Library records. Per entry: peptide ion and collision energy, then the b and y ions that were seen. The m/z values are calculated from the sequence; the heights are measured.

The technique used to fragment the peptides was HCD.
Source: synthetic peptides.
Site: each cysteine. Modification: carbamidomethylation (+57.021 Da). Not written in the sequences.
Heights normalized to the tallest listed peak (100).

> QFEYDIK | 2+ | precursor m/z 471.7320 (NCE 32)
  Mz: 147.1128 relInt: 62 id: y1
  Mz: 260.1969 relInt: 100 id: y2
  Mz: 276.1343 relInt: 4 id: b2
  Mz: 375.2238 relInt: 23 id: y3
  Mz: 405.1768 relInt: 3 id: b3
  Mz: 407.7027 relInt: 1 id: y6²⁺
  Mz: 538.2871 relInt: 34 id: y4
  Mz: 568.2402 relInt: 1 id: b4
  Mz: 667.3297 relInt: 29 id: y5
  Mz: 683.2672 relInt: 1 id: b5
  Mz: 796.3512 relInt: 1 id: b6
  Mz: 814.3981 relInt: 6 id: y6

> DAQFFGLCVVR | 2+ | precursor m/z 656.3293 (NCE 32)
  Mz: 175.1190 relInt: 11 id: y1
  Mz: 187.0713 relInt: 26 id: b2
  Mz: 274.1874 relInt: 6 id: y2
  Mz: 315.1299 relInt: 41 id: b3
  Mz: 323.6889 relInt: 1 id: y5²⁺
  Mz: 373.2558 relInt: 6 id: y3
  Mz: 425.7338 relInt: 3 id: y7²⁺
  Mz: 462.1983 relInt: 12 id: b4
  Mz: 533.2864 relInt: 22 id: y4
  Mz: 609.2667 relInt: 2 id: b5
  Mz: 646.3705 relInt: 11 id: y5
  Mz: 666.2882 relInt: 1 id: b6
  Mz: 703.3920 relInt: 87 id: y6
  Mz: 850.4604 relInt: 100 id: y7
  Mz: 997.5288 relInt: 83 id: y8
  Mz: 1125.5874 relInt: 6 id: y9

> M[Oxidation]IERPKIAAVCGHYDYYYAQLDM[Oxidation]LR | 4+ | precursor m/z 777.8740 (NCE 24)
  Mz: 175.1190 relInt: 7 id: y1
  Mz: 261.1267 relInt: 3 id: b2
  Mz: 288.2030 relInt: 5 id: y2
  Mz: 332.1783 relInt: 9 id: y5²⁺
  Mz: 386.2127 relInt: 4 id: b6²⁺
  Mz: 396.2076 relInt: 14 id: y6²⁺
  Mz: 431.7262 relInt: 16 id: y7²⁺
  Mz: 435.2384 relInt: 10 id: y3
  Mz: 442.7548 relInt: 5 id: b7²⁺
  Mz: 478.2733 relInt: 4 id: b8²⁺
  Mz: 493.9235 relInt: 2 id: b13³⁺
  Mz: 513.2579 relInt: 13 id: y8²⁺
  Mz: 548.2780 relInt: 2 id: b14³⁺
  Mz: 550.2654 relInt: 62 id: y4
  Mz: 563.3260 relInt: 4 id: b10²⁺
  Mz: 586.6202 relInt: 26 id: b15³⁺
  Mz: 594.7896 relInt: 2 id: y9²⁺
  Mz: 640.9747 relInt: 50 id: b16³⁺
  Mz: 663.3494 relInt: 73 id: y5
  Mz: 671.8521 relInt: 2 id: b12²⁺
  Mz: 695.3291 relInt: 47 id: b17³⁺
  Mz: 749.6836 relInt: 31 id: b18³⁺
  Mz: 771.4182 relInt: 5 id: b6
  Mz: 773.3626 relInt: 28 id: b19³⁺
  Mz: 780.0259 relInt: 3 id: y19³⁺
  Mz: 791.4080 relInt: 73 id: y6
  Mz: 816.0488 relInt: 17 id: b20³⁺
  Mz: 853.7435 relInt: 3 id: b21³⁺
  Mz: 862.4451 relInt: 65 id: y7
  Mz: 879.4267 relInt: 13 id: b15²⁺
  Mz: 950.1230 relInt: 2 id: y23³⁺
  Mz: 960.9584 relInt: 50 id: b16²⁺
  Mz: 1025.5084 relInt: 26 id: y8
  Mz: 1041.9561 relInt: 3 id: y16²⁺
  Mz: 1042.4901 relInt: 100 id: b17²⁺
  Mz: 1077.4746 relInt: 3 id: y17²⁺
  Mz: 1112.9932 relInt: 5 id: y18²⁺
  Mz: 1124.0217 relInt: 36 id: b18²⁺
  Mz: 1159.5403 relInt: 27 id: b19²⁺
  Mz: 1188.5718 relInt: 4 id: y9
  Mz: 1223.5696 relInt: 11 id: b20²⁺
  Mz: 1351.6351 relInt: 3 id: y10

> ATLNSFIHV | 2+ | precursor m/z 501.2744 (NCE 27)
  Mz: 118.0863 relInt: 2 id: y1
  Mz: 173.0921 relInt: 50 id: b2
  Mz: 255.1452 relInt: 47 id: y2
  Mz: 286.1761 relInt: 2 id: b3
  Mz: 301.6685 relInt: 1 id: y5²⁺
  Mz: 358.6899 relInt: 2 id: y6²⁺
  Mz: 368.2292 relInt: 14 id: y3
  Mz: 400.2191 relInt: 4 id: b4
  Mz: 415.2320 relInt: 21 id: y7²⁺
  Mz: 442.7349 relInt: 2 id: b8²⁺
  Mz: 465.7558 relInt: 10 id: y8²⁺
  Mz: 487.2511 relInt: 2 id: b5
  Mz: 515.2977 relInt: 15 id: y4
  Mz: 602.3297 relInt: 47 id: y5
  Mz: 634.3195 relInt: 1 id: b6
  Mz: 716.3726 relInt: 100 id: y6
  Mz: 747.4036 relInt: 1 id: b7
  Mz: 829.4567 relInt: 69 id: y7
  Mz: 884.4625 relInt: 1 id: b8
  Mz: 930.5043 relInt: 4 id: y8

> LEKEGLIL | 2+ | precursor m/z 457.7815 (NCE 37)
  Mz: 132.1019 relInt: 100 id: y1
  Mz: 243.1339 relInt: 24 id: b2
  Mz: 245.1860 relInt: 22 id: y2
  Mz: 371.2289 relInt: 21 id: b3
  Mz: 500.2715 relInt: 12 id: b4
  Mz: 557.2930 relInt: 34 id: b5
  Mz: 670.3770 relInt: 51 id: b6
  Mz: 672.4291 relInt: 14 id: y6
  Mz: 783.4611 relInt: 5 id: b7
  Mz: 801.4716 relInt: 5 id: y7